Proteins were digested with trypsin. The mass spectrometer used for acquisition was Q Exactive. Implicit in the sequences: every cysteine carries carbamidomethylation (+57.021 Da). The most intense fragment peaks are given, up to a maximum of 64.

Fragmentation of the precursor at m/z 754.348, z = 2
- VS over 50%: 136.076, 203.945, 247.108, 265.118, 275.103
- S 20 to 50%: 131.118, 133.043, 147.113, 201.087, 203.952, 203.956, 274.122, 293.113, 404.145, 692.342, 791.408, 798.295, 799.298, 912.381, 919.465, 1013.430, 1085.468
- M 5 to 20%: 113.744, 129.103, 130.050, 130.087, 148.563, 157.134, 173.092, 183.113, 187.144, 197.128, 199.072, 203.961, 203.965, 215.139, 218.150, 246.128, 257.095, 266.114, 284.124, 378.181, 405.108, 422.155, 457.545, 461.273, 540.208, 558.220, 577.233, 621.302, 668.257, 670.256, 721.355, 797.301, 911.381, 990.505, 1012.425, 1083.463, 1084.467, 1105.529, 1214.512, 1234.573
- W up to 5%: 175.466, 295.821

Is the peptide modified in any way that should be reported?
No modification to report.

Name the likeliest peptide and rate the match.
1. ICEDAQVACSNLK, 99%

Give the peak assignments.
y1 at 147.113, y4 at 461.273, y5 at 621.302, y6 at 692.342, y7 at 791.408, y8 at 919.465, y9 at 990.505, y10 at 1105.529, y11 at 1234.573, b2 at 274.122, y1-18 at 129.103, y1-17 at 130.087, a2 at 246.128, immonium C(cam) at 133.043

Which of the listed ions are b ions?
b2.

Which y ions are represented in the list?
y1, y4, y5, y6, y7, y8, y9, y10 and y11.